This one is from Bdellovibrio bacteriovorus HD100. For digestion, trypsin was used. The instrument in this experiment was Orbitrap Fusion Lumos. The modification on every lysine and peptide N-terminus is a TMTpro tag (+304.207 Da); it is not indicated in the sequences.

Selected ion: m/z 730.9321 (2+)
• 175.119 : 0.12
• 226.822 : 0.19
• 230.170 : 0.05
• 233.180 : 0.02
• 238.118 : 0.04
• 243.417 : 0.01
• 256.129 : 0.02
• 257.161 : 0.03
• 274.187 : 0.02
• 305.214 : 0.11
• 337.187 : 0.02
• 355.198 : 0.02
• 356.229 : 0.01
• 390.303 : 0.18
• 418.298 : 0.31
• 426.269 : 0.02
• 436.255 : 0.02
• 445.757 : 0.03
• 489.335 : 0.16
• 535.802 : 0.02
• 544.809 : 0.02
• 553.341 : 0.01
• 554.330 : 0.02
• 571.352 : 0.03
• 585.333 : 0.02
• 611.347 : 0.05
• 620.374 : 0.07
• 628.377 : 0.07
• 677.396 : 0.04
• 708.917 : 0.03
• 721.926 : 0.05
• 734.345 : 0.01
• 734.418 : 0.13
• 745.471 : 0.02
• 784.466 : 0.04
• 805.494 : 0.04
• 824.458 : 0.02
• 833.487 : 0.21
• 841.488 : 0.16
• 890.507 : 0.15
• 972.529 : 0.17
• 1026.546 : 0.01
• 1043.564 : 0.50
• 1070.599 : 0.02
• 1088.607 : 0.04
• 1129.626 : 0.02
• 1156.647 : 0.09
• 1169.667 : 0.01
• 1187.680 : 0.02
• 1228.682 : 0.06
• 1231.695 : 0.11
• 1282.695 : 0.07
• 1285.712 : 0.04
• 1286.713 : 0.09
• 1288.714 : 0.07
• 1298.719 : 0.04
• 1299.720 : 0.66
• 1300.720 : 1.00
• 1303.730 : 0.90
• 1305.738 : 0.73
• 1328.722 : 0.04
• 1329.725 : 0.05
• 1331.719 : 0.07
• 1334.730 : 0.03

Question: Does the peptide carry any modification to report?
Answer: No, nothing to report.

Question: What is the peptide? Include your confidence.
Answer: IAMGGVGPTVVR
Match probability: 0.99
Also possible: none in contention

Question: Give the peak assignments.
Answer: y1+ at 175.119 | GPT-H2O internal at 238.118 | GPT internal at 256.129 | y2-NH3+ at 257.161 | y2+ at 274.187 | whole tag at 305.214 | VGPT internal at 355.198 | y3-NH3+ at 356.229 | a1+ at 390.303 | b1+ at 418.298 | b2+ at 489.335 | y5-H2O+ at 553.341 | y5-NH3+ at 554.330 | y5+ at 571.352 | y6-NH3+ at 611.347 | b3+ at 620.374 | y6+ at 628.377 | b4+ at 677.396 | p-H2O++ at 721.926 | b5+ at 734.418 | y8+ at 784.466 | a6+ at 805.494 | y9-NH3+ at 824.458 | b6+ at 833.487 | y9+ at 841.488 | b7+ at 890.507 | y10+ at 972.529 | y11-NH3+ at 1026.546 | y11+ at 1043.564 | b9-H2O+ at 1070.599 | b9+ at 1088.607 | b10-H2O+ at 1169.667 | b10+ at 1187.680

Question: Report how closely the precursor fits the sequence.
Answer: The calculated m/z comes out at 730.9326, for an error of -0.6 ppm.

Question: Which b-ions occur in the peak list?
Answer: b1, b2, b3, b4, b5, b6, b7, b9 and b10.

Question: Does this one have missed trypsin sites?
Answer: Count: 0.